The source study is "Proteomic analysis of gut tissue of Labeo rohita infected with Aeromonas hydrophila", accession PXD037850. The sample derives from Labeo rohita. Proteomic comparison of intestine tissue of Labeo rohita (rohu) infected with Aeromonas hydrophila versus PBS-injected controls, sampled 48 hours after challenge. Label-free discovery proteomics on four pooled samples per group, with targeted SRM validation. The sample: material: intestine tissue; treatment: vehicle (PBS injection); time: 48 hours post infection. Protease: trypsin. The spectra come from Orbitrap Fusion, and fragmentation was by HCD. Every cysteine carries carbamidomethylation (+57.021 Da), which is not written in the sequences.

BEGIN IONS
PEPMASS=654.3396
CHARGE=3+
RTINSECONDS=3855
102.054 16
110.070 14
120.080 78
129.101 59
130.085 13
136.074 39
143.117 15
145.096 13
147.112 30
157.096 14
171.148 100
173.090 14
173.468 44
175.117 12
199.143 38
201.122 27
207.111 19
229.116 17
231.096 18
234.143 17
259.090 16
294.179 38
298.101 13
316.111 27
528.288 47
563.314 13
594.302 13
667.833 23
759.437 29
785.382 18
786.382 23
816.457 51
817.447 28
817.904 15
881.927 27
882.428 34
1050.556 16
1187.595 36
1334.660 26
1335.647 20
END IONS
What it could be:
#1 VVEADIFSEDSLKPHFK (90%)
PTMs: none; Calculated monoisotopic mass: 1959.9942 Da; Backbone bonds with an ion: 6 of 16
Ion assignments:
mz,ion
102.054,imm. E
110.070,imm. H
120.080,imm. F
129.101,y1-H2O
130.085,y1-NH3
147.112,y1
171.148,a2
199.143,b2
201.122,internal SL
229.116,internal VE
294.179,y2
298.101,internal EAD-H2O
316.111,internal EAD
528.288,y4
594.302,y10++
667.833,y11++
881.927,y15++
882.428,y15++ 13C
1187.595,y10
1334.660,y11